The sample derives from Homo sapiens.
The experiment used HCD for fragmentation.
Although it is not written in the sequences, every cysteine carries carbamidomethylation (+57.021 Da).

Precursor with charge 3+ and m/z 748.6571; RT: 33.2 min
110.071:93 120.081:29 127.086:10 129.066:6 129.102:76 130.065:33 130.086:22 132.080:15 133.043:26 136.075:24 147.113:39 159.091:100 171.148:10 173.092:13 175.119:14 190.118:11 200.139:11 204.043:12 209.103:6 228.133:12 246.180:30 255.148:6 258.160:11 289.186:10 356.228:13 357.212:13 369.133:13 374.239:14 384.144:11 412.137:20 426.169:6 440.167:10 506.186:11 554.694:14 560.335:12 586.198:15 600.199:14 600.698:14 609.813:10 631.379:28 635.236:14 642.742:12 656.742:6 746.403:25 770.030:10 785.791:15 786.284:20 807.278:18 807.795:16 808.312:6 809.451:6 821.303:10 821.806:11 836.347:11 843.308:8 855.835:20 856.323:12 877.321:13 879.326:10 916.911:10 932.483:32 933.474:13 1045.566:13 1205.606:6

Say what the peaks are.
147.113: y1 +K
246.180: y2 +V
374.239: y3 +Q
560.335: y5 +SV
631.379: y6 +A
746.403: y7 +D
932.483: y8 +W
1045.566: y9 +L
1205.606: y10 +C
916.911: y15++
204.043: b1 +(+43.01)-C
412.137: b3 +AH
879.326: b7
440.167: b7++
600.199: b9++ +CC
656.742: b10++ +L
129.102: y1-H2O
130.086: y1-NH3
356.228: y3-H2O
357.212: y3-NH3
877.321: b14-H2O++
384.144: a3
200.139: int. VQ-CO
209.103: int. AH
228.133: int. VQ
110.071: H immonium
133.043: C(cam) immonium
159.091: W immonium
600.698: b9++ 13C

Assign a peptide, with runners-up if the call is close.
- (+43.01)-CAHWSGHCCLWDASVQVK (99%)

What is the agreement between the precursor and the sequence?
Error +1.6 ppm vs. calculated m/z 748.6559.

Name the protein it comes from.
Uromodulin (UMOD, P07911), residues 248 to 265.

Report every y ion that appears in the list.
y1, y2, y3, y5, y6, y7, y8, y9, y10 and y15.

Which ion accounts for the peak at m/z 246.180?
m/z 246.180 = y2; the last 2 residues (VK), charge 1+.